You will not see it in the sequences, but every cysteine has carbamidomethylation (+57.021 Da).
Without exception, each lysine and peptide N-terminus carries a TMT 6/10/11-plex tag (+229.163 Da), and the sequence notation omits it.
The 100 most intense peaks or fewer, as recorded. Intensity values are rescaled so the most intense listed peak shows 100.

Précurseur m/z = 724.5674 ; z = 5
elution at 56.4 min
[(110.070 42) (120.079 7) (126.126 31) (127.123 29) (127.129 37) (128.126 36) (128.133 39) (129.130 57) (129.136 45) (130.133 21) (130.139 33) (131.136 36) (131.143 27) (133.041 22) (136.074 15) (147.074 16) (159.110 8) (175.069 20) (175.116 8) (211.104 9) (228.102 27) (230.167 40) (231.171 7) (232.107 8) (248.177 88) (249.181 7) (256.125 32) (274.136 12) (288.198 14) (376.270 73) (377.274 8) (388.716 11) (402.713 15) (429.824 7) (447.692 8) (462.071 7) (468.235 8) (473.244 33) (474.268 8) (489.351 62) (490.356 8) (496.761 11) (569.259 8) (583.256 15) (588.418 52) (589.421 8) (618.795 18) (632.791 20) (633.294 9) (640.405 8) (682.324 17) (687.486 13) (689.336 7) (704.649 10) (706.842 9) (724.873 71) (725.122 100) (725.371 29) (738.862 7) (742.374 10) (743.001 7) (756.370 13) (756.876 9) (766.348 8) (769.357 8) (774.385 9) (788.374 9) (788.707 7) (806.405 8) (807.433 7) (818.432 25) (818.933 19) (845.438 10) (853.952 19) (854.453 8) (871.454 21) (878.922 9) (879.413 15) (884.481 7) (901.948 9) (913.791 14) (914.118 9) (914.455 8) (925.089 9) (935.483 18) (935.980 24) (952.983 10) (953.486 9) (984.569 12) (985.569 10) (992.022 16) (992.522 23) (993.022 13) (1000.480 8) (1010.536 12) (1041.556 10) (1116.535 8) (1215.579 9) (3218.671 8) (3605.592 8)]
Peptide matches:
1. SSVVDDMVHSNHVLYAPGERPDHCVVIK: 90%
Molecular formula: C152[13C]8H254N42[15N]2O47S2
Calculated mass: 3617.8489 Da
Bonds covered: 10 of 27
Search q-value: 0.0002
Protein match: Inositol-3-phosphate synthase 1 (Isyna1, Q9JHU9)
Residues: 357-384
Protein's organism: Mus musculus
Fragment assignments:
110.070  imm. H
126.126  reporter ion
127.123  reporter ion
127.129  reporter ion
128.126  reporter ion
128.133  reporter ion
129.130  reporter ion
129.136  reporter ion
130.133  reporter ion
130.139  reporter ion
131.136  reporter ion
131.143  reporter ion
133.041  imm. C(cam)
136.074  imm. Y
230.167  cleaved tag
231.171  cleaved tag isotope
376.270  y1+
377.274  y1+ isotope
489.351  y2+
490.356  y2+ isotope
588.418  y3+
589.421  y3+ isotope
687.486  y4+
769.357  b12++
818.432  y12++
818.933  y12++ isotope
845.438  y13-NH3++
853.952  y13++
854.453  y13++ isotope
935.483  y14++
935.980  y14++ isotope
984.569  y6+
985.569  y6+ isotope
992.022  y15++
992.522  y15++ isotope
993.022  y15++ 2nd isotope
1041.556  y16++

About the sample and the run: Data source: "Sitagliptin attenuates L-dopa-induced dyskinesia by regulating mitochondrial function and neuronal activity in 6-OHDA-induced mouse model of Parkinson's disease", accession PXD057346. Sample from Mus musculus. Recorded for this sample: run type: fraction series; material: striatum; mixed conditions: vehicle + L-dopa and sitagliptin + L-dopa; fraction: fraction 03. Protein cleavage by trypsin. Mass spectrometer Orbitrap Exploris 240, fragmentation HCD.